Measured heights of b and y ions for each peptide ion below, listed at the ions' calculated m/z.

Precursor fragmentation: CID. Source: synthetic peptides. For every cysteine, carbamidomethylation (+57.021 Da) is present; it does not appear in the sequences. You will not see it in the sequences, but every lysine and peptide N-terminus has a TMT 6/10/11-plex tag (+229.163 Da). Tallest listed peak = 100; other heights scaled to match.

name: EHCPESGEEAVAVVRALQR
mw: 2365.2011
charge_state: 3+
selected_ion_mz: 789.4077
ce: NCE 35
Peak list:
> 248.639 3.2 b2(2+)
> 303.178 2.1 y2
> 328.655 2.1 b3(2+)
> 359.213 19.4 b1
> 377.181 3.2 b4(2+)
> 416.262 2.1 y3
> 421.272 2.1 y7(2+)
> 441.702 6.5 b5(2+)
> 456.791 2.1 y8(2+)
> 485.219 3.2 b6(2+)
> 487.299 10.8 y4
> 496.272 19.4 b2
> 506.325 4.3 y9(2+)
> 513.729 6.5 b7(2+)
> 541.843 25.8 y10(2+)
> 578.251 15.1 b8(2+)
> 606.365 20.4 y11(2+)
> 642.772 26.9 b9(2+)
> 643.400 17.2 y5
> 656.302 34.4 b3
> 670.886 7.5 y12(2+)
> 678.290 55.9 b10(2+)
> 699.397 12.9 y13(2+)
> 727.825 15.1 b11(2+)
> 742.468 4.3 y6
> 742.913 47.3 y14(2+)
> 753.355 11.8 b4
> 763.343 12.9 b12(2+)
> 807.434 3.2 y15(2+)
> 812.877 3.2 b13(2+)
> 841.537 4.3 y7
> 855.960 100.0 y16(2+)
> 862.412 2.1 b14(2+)
> 882.398 19.4 b5
> 912.574 3.2 y8
> 935.976 45.2 y17(2+)
> 940.462 9.7 b15(2+)
> 969.430 6.5 b6
> 975.981 5.4 b16(2+)
> 1004.505 70.9 y18(2+)
> 1011.642 3.2 y9
> 1026.451 4.3 b7
> 1032.523 9.7 b17(2+)
> 1082.679 14.0 y10
> 1096.552 50.5 b18(2+)
> 1155.494 6.5 b8
> 1211.722 1.1 y11
> 1284.536 6.5 b9
> 1355.573 2.1 b10
> 1454.642 1.1 b11

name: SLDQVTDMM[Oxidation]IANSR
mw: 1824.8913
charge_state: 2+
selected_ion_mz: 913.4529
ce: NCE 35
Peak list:
> 376.194 14.3 y3
> 545.313 100.0 b3
> 772.440 28.6 b5
> 873.488 28.6 b6
> 988.515 85.7 b7
> 1281.593 42.8 y11

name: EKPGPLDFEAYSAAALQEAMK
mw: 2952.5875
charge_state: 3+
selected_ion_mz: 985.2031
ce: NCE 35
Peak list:
> 376.276 42.8 y1
> 507.316 28.6 y2
> 578.353 42.8 y3
> 598.358 42.8 b7(2+)
> 706.376 28.6 y11(2+)
> 707.396 57.1 y4
> 736.414 28.6 b9(2+)
> 771.932 42.8 b10(2+)
> 835.455 71.4 y5
> 853.464 71.4 b11(2+)
> 896.980 28.6 b12(2+)
> 932.498 71.4 b13(2+)
> 948.539 85.7 y6
> 967.598 57.1 b5
> 968.017 71.4 b14(2+)
> 1019.576 42.8 y7
> 1060.077 100.0 b16(2+)
> 1080.682 71.4 b6
> 1090.613 42.8 y8
> 1119.569 42.8 y19(2+)
> 1124.107 57.1 b17(2+)
> 1161.650 14.3 y9
> 1188.628 100.0 b18(2+)
> 1224.147 57.1 b19(2+)
> 1248.682 14.3 y10
> 1289.667 85.7 b20(2+)
> 1411.745 14.3 y11

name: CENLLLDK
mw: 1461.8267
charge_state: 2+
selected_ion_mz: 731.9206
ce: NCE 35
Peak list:
> 359.239 3.0 y4(2+)
> 376.276 88.0 y1
> 390.201 10.0 b1
> 415.781 2.0 y5(2+)
> 472.803 1.0 y6(2+)
> 491.303 27.0 y2
> 519.243 19.0 b2
> 604.387 28.0 y3
> 633.286 24.0 b3
> 717.471 23.0 y4
> 746.370 24.0 b4
> 830.555 9.0 y5
> 859.455 38.0 b5
> 944.598 21.0 y6
> 972.539 22.0 b6
> 1073.640 11.0 y7
> 1087.566 100.0 b7

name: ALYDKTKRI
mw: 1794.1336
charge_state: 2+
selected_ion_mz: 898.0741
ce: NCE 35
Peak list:
> 301.207 4.0 b1
> 414.291 9.0 b2
> 552.387 91.0 y5(2+)
> 575.847 2.0 b6(2+)
> 577.355 7.0 b3
> 609.900 8.0 y6(2+)
> 645.461 5.0 y3
> 691.432 11.0 y7(2+)
> 692.382 63.0 b4
> 746.509 6.0 y4
> 747.974 12.0 y8(2+)
> 754.476 8.0 b7(2+)
> 832.527 100.0 b8(2+)
> 1049.640 4.0 b5
> 1103.766 59.0 y5
> 1150.687 3.0 b6
> 1218.793 12.0 y6
> 1381.857 8.0 y7
> 1494.941 5.0 y8
> 1507.945 5.0 b7

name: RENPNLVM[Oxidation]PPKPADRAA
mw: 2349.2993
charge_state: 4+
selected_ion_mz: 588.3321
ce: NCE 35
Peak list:
> 317.193 25.0 y3
> 477.272 50.0 b6(2+)
> 526.806 100.0 b7(2+)
> 574.657 25.0 y14(3+)
> 576.340 75.0 y9(2+)
> 600.310 50.0 y6
> 649.858 50.0 y10(2+)
> 678.712 75.0 b14(3+)
> 699.392 25.0 y11(2+)

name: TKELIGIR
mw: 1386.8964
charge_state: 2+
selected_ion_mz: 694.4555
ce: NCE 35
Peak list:
> 288.203 2.0 y2
> 331.218 4.0 b1
> 345.224 12.0 y3
> 458.309 11.0 y4
> 465.805 34.0 b4(2+)
> 522.347 42.0 b5(2+)
> 529.350 12.0 y7(2+)
> 550.858 100.0 b6(2+)
> 571.393 89.0 y5
> 607.400 72.0 b7(2+)
> 688.476 4.0 b2
> 700.435 6.0 y6
> 817.518 63.0 b3
> 930.602 17.0 b4
> 1043.687 21.0 b5
> 1057.693 13.0 y7
> 1100.708 23.0 b6
> 1213.792 49.0 b7

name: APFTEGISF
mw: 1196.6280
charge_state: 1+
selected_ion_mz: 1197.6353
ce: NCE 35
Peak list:
> 398.260 2.0 b2
> 545.328 8.0 b3
> 552.266 1.0 y5
> 646.376 15.0 b4
> 653.314 4.0 y6
> 775.419 46.0 b5
> 832.440 58.0 b6
> 897.435 49.0 y8
> 945.524 100.0 b7
> 1032.556 80.0 b8

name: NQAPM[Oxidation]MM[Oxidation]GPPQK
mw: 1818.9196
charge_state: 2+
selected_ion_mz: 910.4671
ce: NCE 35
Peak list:
> 344.213 12.5 b1
> 376.276 18.8 y1
> 472.272 43.8 b2
> 543.309 100.0 b3
> 601.387 12.5 y3
> 639.316 6.2 y9(2+)
> 698.440 43.8 y4
> 755.461 50.0 y5
> 787.397 6.2 b5
> 902.497 12.5 y6
> 918.438 6.2 b6
> 1033.537 6.2 y7
> 1065.473 18.8 b7
> 1122.494 18.8 b8
> 1277.625 62.5 y9
> 1348.662 12.5 y10
> 1444.658 12.5 b11

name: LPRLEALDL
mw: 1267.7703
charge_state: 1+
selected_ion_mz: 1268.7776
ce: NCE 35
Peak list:
> 596.408 2.0 b3
> 838.535 8.0 b5
> 909.572 2.0 b6
> 926.531 3.0 y8
> 1022.656 5.0 b7
> 1137.683 100.0 b8

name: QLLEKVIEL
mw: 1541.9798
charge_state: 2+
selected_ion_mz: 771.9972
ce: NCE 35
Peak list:
> 358.229 14.0 b1
> 471.313 11.0 b2
> 535.852 45.0 b5(2+)
> 536.844 1.0 y7(2+)
> 584.397 18.0 b3
> 585.387 68.0 b6(2+)
> 593.386 4.0 y8(2+)
> 641.929 78.0 b7(2+)
> 706.450 100.0 b8(2+)
> 713.440 15.0 b4
> 830.555 13.0 y5
> 959.597 12.0 y6
> 1070.697 1.0 b5
> 1072.682 13.0 y7
> 1169.766 2.0 b6
> 1185.766 14.0 y8
> 1282.850 1.0 b7